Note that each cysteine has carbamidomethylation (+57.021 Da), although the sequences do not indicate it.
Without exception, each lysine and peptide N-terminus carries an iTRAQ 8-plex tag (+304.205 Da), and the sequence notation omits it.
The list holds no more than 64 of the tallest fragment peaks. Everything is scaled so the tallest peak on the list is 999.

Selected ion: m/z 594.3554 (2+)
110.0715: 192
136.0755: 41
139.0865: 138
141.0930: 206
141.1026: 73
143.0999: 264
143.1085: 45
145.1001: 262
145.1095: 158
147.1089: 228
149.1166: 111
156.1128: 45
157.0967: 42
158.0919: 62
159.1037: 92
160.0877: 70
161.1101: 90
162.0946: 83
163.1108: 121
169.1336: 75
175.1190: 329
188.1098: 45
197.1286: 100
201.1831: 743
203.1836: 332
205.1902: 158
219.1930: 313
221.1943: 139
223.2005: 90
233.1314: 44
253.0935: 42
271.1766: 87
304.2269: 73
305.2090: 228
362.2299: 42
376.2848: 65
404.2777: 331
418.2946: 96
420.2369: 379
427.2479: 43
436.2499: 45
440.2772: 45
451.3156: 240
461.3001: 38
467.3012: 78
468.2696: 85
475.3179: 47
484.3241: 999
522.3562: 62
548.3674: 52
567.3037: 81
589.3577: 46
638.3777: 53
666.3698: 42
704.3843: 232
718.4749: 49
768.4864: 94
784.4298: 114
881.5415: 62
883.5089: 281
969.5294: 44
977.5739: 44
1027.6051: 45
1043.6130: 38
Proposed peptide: VGQDPVLR
Assignment confidence: very likely, 95%
Other possibilities: none in contention
Modifications: only the fixed ones
Chemical formula: C45[13C]7H90N15[15N]O15
Source protein: Single-stranded DNA-binding protein, mitochondrial (SSBP1, Q04837)
Protein positions: 39-46
Species: Homo sapiens
Measured neutral mass: 1186.696 Da
Fragment ions:
175.1190	y1
484.3241	y4
784.4298	y7
404.2777	b1
461.3001	b2
589.3577	b3
704.3843	b4
158.0919	y1-NH3
271.1766	y2-NH3
467.3012	y4-NH3
376.2848	a1
305.2090	tag ion

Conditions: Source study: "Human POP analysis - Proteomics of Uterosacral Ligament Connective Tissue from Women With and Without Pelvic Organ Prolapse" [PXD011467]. Sample species: Homo sapiens. Sample details: material: uterosacral ligament connective tissue. Proteolysis: trypsin. The measurements were made on Q Exactive.